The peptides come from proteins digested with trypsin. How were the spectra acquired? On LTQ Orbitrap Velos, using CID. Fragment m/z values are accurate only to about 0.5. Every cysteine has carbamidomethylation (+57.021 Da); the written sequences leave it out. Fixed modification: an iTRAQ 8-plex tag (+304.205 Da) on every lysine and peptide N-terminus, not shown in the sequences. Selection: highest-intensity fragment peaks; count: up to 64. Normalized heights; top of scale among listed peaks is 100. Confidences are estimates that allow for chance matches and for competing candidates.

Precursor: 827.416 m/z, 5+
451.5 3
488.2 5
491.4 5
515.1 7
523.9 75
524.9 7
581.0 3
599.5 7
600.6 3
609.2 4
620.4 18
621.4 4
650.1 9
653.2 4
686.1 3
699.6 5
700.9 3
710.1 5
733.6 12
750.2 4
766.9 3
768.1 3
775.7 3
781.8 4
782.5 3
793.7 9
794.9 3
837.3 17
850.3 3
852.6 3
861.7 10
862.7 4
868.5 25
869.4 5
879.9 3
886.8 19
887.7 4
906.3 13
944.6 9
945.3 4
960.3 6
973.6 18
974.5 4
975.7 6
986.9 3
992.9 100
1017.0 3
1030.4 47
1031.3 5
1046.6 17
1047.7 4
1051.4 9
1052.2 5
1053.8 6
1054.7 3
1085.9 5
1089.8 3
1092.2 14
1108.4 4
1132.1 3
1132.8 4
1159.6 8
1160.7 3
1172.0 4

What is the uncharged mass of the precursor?
By the relation M = (m/z − 1.00728) × 5, M is 4132.044 Da.

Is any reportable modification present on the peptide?
Yes (oxidation on M14 and oxidation on M33).

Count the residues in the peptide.
A total of 35 residues.

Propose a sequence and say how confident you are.
1) SVEIQNALGSDIIM(ox)QLDDVVSSTVTGPRVEEAM(ox)HR [99%]

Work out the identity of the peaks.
[(491.4, "b2"), (523.9, "b7++"), (620.4, "b3"), (621.4, "b3 M+1"), (650.1, "y11++"), (733.6, "b4"), (793.7, "y14++"), (837.3, "y15++"), (861.7, "b5"), (862.7, "b5 M+1"), (868.5, "y23+++"), (886.8, "y16++"), (944.6, "y25+++"), (973.6, "y26+++"), (975.7, "b6"), (1046.6, "b7"), (1047.7, "b7 M+1"), (1051.4, "y19++"), (1159.6, "b8"), (1160.7, "b8 M+1")]